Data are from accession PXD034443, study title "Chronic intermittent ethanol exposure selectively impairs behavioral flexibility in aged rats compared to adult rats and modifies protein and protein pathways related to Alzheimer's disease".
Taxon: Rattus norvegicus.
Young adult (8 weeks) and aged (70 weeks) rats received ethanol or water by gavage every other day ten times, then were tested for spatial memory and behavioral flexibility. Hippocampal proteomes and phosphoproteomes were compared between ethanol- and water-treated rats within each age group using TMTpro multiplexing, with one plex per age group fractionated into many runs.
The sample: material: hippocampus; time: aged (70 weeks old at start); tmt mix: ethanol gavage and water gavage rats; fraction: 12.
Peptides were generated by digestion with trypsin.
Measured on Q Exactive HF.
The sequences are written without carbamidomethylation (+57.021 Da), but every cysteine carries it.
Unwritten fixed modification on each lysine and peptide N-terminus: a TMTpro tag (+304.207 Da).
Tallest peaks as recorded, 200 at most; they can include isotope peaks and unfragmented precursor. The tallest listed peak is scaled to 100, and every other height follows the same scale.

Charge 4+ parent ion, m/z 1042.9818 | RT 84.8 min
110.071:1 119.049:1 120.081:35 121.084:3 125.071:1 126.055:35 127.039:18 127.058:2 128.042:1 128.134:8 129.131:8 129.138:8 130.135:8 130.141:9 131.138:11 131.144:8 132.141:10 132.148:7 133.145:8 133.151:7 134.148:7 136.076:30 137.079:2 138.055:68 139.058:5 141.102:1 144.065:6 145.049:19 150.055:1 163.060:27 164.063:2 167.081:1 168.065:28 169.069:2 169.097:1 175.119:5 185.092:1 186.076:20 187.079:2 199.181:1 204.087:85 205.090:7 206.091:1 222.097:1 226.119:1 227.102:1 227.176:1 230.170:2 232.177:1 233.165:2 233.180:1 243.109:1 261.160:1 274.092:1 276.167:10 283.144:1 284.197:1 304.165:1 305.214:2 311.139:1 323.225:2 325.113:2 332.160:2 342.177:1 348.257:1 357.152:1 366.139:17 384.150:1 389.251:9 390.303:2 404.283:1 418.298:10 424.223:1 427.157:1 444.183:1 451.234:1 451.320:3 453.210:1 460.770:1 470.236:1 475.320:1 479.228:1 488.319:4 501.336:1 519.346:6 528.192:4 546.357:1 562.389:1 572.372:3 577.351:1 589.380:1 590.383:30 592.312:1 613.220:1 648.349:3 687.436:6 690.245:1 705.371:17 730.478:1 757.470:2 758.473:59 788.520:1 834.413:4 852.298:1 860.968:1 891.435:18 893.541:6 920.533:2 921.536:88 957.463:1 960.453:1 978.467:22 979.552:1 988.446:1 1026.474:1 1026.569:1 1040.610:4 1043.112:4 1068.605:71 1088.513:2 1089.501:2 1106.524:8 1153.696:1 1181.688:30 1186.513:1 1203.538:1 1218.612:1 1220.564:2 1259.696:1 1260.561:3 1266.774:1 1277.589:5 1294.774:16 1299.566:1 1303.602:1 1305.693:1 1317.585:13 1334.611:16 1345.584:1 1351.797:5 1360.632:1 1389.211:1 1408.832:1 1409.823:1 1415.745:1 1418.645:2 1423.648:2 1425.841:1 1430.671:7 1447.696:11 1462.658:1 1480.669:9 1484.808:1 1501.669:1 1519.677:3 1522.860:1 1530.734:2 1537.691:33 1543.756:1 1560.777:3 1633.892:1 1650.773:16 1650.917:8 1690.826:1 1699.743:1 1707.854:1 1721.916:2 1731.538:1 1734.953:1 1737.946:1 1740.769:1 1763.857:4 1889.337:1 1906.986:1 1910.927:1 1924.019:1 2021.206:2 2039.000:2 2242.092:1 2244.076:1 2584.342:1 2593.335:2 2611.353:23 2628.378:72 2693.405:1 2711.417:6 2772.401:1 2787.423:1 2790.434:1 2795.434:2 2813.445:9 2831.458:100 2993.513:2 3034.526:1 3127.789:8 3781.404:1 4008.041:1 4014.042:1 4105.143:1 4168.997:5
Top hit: ITAPAYFILGGN(HexNAc2Hex7)QSGEGCVITR
Certainty: good
Mods: an N-glycan of composition HexNAc2Hex7 on N12 | Chemical formula: C168[13C]7H283N31[15N]2O80S | Matched intensity: 78% | Cleavages seen: 21 of 21 | Protein: Acid ceramidase (Asah1, Q6P7S1) | Protein positions: 274-295 | Protein's organism: Rattus norvegicus | Neutral mass: 4167.898 Da | Stretches of unproven order: none
Fragment annotation:
- Imm-F, 120.081
- Imm-F M+1, 121.084
- reporter, 128.134
- reporter, 129.131
- reporter, 129.138
- reporter, 130.135
- reporter, 130.141
- reporter, 131.138
- reporter, 131.144
- reporter, 132.141
- reporter, 132.148
- reporter, 133.145
- reporter, 133.151
- reporter, 134.148
- Imm-Y, 136.076
- Imm-Y M+1, 137.079
- oxonium HexNAc fragment, 138.055
- oxonium HexNAc fragment M+1, 139.058
- internal AP-28, 141.102
- oxonium HexNAc fragment, 144.065
- oxonium HexNAc-2H2O, 168.065
- oxonium HexNAc-2H2O M+1, 169.069
- internal AP, 169.097
- y1, 175.119
- oxonium HexNAc-H2O, 186.076
- oxonium HexNAc-H2O M+1, 187.079
- internal IL-28, 199.181
- oxonium HexNAc, 204.087
- oxonium HexNAc M+1, 205.090
- oxonium HexNAc M+2, 206.091
- internal IL, 227.176
- internal FI-28, 233.165
- internal NQ, 243.109
- internal FI, 261.160
- y2, 276.167
- internal YF-28, 283.144
- internal ILG, 284.197
- intact tag, 305.214
- internal YF, 311.139
- internal PAY, 332.160
- internal LGGN, 342.177
- internal GGNQ, 357.152
- oxonium HexHexNAc, 366.139
- y3, 389.251
- a1, 390.303
- b1, 418.298
- internal YFI, 424.223
- internal PAYF, 479.228
- y4, 488.319
- b2, 519.346
- oxonium Hex2HexNAc, 528.192
- a3, 562.389
- b3-18, 572.372
- b3, 590.383
- internal PAYFI, 592.312
- y5, 648.349
- b4, 687.436
- y6, 705.371
- a5, 730.478
- b5, 758.473
- y7, 834.413
- y8, 891.435
- a6, 893.541
- b6, 921.536
- y9-18, 960.453
- y9, 978.467
- a7, 1040.610
- b7, 1068.605
- y10-18, 1088.513
- y10-17, 1089.501
- y10, 1106.524
- a8, 1153.696
- b8, 1181.688
- y11, 1220.564
- y12-17, 1260.561
- a9, 1266.774
- y12, 1277.589
- b9, 1294.774
- y13-17, 1317.585
- y13, 1334.611
- b10, 1351.797
- y14-17, 1430.671
- y14, 1447.696
- b12, 1522.860
- y15-17, 1543.756
- y15, 1560.777
- b13-17, 1633.892
- b13, 1650.917
- y16, 1707.854
- y19, 2039.000
- Y0, 2628.378
- Y1, 2831.458